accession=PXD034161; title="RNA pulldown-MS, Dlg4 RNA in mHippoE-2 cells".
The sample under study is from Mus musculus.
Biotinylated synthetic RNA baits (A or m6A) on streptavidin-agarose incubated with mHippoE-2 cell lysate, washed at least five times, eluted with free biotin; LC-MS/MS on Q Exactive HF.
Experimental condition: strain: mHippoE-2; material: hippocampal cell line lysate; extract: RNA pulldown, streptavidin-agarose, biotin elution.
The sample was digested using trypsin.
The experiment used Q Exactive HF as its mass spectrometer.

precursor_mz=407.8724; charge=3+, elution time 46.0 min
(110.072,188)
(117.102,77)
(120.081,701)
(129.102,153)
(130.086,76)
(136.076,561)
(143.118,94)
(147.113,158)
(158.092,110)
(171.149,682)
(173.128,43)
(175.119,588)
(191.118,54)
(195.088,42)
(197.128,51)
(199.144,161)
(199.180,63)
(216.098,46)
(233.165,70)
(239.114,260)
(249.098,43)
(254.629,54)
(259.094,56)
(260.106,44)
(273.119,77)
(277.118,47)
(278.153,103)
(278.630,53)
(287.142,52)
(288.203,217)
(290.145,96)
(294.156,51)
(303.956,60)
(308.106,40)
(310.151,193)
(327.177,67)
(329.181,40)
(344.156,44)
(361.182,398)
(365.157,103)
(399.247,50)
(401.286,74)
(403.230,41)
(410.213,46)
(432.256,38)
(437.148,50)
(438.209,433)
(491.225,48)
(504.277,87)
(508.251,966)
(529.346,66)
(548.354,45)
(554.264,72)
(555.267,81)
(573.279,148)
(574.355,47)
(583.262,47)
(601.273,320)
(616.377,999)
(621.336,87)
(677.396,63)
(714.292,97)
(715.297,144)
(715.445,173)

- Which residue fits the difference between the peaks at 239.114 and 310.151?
  Subtraction gives 71.037, which matches the residue mass of alanine (A) (71.037).

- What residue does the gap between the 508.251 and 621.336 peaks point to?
  Here the gap is 113.085, a match for leucine or isoleucine (L/I) with its residue mass of 113.084.

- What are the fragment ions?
  508.251 = y4, 120.081 = Imm-F, 175.119 = y1, 136.076 = Imm-Y, 438.209 = b4, 361.182 = y3, 601.273 = b5, 239.114 = b2, 310.151 = b3, 110.072 = Imm-H, 573.279 = a5, 158.092 = y1-NH3, 290.145 = y2, 621.336 = y5, 273.119 = y2-NH3, 254.629 = y4(2+), 491.225 = y4-NH3, 583.262 = b5-H2O, 410.213 = a4, 344.156 = y3-NH3

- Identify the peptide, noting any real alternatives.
  THAQYLFADR (very high)

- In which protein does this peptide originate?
  rRNA N(6)-adenosine-methyltransferase ZCCHC4 (Zcchc4, Q8BKW4), residues 168 to 177.

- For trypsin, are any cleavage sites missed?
  There are none.

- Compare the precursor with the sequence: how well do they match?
  Taking 407.8719 as the calculated m/z, the error equals +1.3 ppm.